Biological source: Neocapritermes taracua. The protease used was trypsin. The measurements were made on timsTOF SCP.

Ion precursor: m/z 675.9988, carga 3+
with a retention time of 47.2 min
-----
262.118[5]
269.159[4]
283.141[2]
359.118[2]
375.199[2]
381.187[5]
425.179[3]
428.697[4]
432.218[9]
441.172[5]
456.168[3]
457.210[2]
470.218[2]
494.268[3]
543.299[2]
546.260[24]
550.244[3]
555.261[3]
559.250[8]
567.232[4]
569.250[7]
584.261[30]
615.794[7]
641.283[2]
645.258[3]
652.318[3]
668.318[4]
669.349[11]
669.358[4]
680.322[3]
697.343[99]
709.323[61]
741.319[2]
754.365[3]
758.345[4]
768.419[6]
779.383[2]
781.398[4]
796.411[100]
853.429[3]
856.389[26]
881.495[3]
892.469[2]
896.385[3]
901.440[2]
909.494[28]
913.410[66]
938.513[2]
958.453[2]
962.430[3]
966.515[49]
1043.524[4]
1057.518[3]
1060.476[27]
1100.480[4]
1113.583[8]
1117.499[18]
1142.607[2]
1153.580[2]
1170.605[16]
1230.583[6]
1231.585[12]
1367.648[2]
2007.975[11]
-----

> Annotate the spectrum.
269.159 = y2 +LH; 432.218 = y3 +Y; 546.260 = y4 +N; 709.323 = y5 +Y; 856.389 = y6 +F; 428.697 = y6^2; 913.410 = y7 +G; 457.210 = y7^2; 1060.476 = y8 +F; 1117.499 = y9 +G; 559.250 = y9^2; 1230.583 = y10 +L; 615.794 = y10^2; 470.218 = b4; 584.261 = b5 +N; 697.343 = b6 +I; 796.411 = b7 +V; 909.494 = b8 +L; 966.515 = b9 +G; 1113.583 = b10 +F; 1170.605 = b11 +G; 896.385 = y7-NH3; 1100.480 = y9-NH3; 567.232 = b5-NH3; 680.322 = b6-NH3; 779.383 = b7-NH3; 892.469 = b8-NH3; 1153.580 = b11-NH3; 669.349 = a6; 768.419 = a7; 881.495 = a8; 1142.607 = a11; 262.118 = internal GFG; 359.118 = internal DEN; 375.199 = internal LGFG; 425.179 = internal FYN; 441.172 = internal YNY; 456.168 = internal PDEN; 569.250 = internal PDENI; 668.318 = internal PDENIV

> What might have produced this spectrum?
KPDENIVLGFGFYNYLH, firm

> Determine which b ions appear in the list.
b4, b5, b6, b7, b8, b9, b10 and b11.

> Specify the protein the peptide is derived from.
Laccase BP76 (A0A0S3AND7), residues 427 to 443.

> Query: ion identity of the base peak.
m/z: 796.411 | Ion: b7 | Description: the first 7 residues (KPDENIV), charge 1+

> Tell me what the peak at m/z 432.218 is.
m/z 432.218 is due to y3, that is, the last 3 residues (YLH), charge 1+.